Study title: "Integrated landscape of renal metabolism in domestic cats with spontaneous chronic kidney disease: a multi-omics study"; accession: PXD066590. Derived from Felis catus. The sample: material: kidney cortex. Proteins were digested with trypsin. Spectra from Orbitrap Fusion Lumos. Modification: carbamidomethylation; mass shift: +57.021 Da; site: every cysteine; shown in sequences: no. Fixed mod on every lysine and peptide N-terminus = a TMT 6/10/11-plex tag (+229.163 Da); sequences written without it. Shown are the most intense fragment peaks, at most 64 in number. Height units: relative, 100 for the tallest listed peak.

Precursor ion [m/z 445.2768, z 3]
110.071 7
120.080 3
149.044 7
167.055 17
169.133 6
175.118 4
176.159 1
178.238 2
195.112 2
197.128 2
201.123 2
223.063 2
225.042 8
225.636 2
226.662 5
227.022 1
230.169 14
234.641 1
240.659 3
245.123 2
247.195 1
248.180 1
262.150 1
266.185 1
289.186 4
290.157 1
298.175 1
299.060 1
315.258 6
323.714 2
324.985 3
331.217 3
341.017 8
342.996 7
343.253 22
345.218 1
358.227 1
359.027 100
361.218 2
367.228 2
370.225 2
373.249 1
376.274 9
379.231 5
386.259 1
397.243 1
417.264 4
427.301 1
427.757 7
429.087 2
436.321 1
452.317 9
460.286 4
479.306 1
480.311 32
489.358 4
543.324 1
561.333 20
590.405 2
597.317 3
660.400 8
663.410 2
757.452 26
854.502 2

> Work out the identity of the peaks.
y1 = 175.12, y2 = 262.15, y3 = 361.22, y4 = 460.29, y5 = 561.33, y6 = 660.40, y7 = 757.45, y7^2 = 379.23, y8 = 854.50, y8^2 = 427.76, b1 = 343.25, b2 = 480.31, b2^2 = 240.66, b3^2 = 289.19, y2-NH3 = 245.12, y5-H2O = 543.32, y7-H2O^2 = 370.23, a1 = 315.26, a2 = 452.32, int(PV-CO) = 169.13, int(PP) = 195.11, int(PV) = 197.13, int(VT) = 201.12, int(PVT) = 298.18, int(PVTV) = 397.24, H immonium = 110.07, whole tag = 230.17

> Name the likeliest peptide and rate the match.
LHPPVTVVSR
How sure: 0.99

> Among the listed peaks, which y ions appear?
y1, y2, y3, y4, y5, y6, y7 and y8.

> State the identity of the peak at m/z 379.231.
The identity of the m/z 379.231 peak is y7^2: the last 7 residues (PVTVVSR), charge 2+.

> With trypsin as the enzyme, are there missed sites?
Zero missed sites.

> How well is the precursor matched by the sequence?
Theory gives m/z 445.2766; the error is then +0.4 ppm.